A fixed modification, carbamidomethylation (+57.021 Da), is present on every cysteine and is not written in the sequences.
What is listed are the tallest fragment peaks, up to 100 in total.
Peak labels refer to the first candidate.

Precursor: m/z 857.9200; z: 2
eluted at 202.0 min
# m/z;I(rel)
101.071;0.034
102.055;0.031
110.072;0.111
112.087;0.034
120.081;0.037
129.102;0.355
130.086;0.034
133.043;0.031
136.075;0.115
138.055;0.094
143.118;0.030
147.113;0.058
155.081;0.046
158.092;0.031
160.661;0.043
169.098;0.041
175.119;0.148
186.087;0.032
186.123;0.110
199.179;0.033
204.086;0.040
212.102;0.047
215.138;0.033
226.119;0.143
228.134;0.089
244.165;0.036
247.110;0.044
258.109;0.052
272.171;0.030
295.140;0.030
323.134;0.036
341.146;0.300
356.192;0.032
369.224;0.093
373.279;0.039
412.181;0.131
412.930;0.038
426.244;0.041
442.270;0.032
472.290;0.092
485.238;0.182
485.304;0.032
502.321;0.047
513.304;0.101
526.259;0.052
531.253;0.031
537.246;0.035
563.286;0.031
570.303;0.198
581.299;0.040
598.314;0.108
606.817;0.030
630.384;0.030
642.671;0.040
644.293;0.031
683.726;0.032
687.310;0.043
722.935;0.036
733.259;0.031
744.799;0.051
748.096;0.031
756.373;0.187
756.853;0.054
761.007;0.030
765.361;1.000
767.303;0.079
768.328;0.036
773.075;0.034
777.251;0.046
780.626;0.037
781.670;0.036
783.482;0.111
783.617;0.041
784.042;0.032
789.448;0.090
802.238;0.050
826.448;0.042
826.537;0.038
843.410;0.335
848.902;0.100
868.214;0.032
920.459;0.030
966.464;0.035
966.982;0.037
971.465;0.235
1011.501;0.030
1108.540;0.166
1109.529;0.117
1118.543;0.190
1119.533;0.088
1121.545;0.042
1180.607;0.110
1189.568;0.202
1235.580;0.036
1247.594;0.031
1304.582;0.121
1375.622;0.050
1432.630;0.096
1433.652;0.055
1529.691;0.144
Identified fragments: 175.119 (y(1)+), 272.171 (y(2)+), 369.224 (y(3)+), 426.244 (y(4)+), 570.303 (y(6)+), 756.373 (y(7)+), 843.410 (y(8)+), 971.465 (y(9)+), 1118.543 (y(10)+), 1189.568 (y(11)+), 1304.582 (y(12)+), 1375.622 (y(13)+), 1529.691 (y(15)+), 765.361 (y(15)++), 186.123 (b(2)+), 526.259 (b(6)+), 158.092 (y(1)-NH3+), 644.293 (y(12)-NH3++), 756.853 (y(15)-NH3++), 169.098 (b(2)-NH3+), 848.902 (precursor-H2O++), 155.081 (int. PG), 226.119 (int. PGA), 258.109 (int. ADA), 341.146 (int. PGAD), 412.181 (int. PGADA), 101.071 (Imm-Q), 112.087 (Imm-R-NH3), 120.081 (Imm-F)
Best hit: GKPGADAFQSWGSGPPR
Assignment confidence: almost certain
PTMs: none; Chemical formula: C76H111N23O23; Intensity explained: 50%; Cleavages seen: 13 of 16; Observed mass: 1713.825 Da; Residues whose order the peaks leave open: G1-K2, P3-G4, G12-S13

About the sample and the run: Species of origin: Homo sapiens. Digestion protease: trypsin. Fragmentation technique: HCD.